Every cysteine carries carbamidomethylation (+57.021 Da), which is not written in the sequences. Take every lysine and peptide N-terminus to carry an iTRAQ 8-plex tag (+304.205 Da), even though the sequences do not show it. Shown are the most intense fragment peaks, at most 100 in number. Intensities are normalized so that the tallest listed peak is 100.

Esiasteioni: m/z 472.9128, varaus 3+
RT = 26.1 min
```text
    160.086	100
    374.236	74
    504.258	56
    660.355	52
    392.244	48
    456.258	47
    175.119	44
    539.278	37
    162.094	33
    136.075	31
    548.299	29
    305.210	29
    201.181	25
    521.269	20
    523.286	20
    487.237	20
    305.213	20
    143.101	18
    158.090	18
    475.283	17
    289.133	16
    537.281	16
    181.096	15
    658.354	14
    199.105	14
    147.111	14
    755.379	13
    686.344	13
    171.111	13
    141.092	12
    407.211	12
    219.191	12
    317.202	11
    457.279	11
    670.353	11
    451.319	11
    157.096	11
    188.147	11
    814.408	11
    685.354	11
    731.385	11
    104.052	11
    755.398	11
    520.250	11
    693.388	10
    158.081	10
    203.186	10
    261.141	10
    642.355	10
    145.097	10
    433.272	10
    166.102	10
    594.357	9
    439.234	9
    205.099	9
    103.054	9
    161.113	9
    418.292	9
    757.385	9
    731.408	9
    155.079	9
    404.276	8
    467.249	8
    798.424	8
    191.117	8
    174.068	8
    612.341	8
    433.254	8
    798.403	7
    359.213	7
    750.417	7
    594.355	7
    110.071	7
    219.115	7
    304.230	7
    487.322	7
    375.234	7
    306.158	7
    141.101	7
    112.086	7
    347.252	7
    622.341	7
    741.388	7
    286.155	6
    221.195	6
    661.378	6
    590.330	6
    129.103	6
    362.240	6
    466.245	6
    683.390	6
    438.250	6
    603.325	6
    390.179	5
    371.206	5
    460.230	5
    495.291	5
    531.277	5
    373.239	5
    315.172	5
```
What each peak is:
504.26 → y4
660.36 → y6
392.24 → b1
175.12 → y1
539.28 → b2
521.27 → b2-H2O
487.24 → y4-NH3
305.21 → cleaved tag
158.09 → y1-NH3
475.28 → b2-CH4SO
289.13 → y2-NH3
658.35 → a3
686.34 → b3
407.21 → y3
814.41 → b5
731.39 → y7
104.05 → Imm-M
693.39 → b4-CH4SO
757.39 → b4
306.16 → y2
112.09 → Imm-R-NH3
603.33 → y5
390.18 → y3-NH3
Shortlist:
1) SM[Oxidation]FAGVPTMR (firm)
Mods: oxidation on M2
Calculated monoisotopic mass: 1415.7208 Da
Matched intensity: 32%
Bond coverage: 9 of 9
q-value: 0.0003
Protein: Surfeit locus protein 4 (Surf4, Q64310)
Protein positions: 140-149
Stretches of unproven order: none

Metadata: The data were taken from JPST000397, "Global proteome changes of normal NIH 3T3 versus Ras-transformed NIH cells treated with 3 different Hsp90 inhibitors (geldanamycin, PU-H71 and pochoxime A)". The sample originates from Mus musculus. The proteins underwent trypsin digestion. The data come from TripleTOF 5600.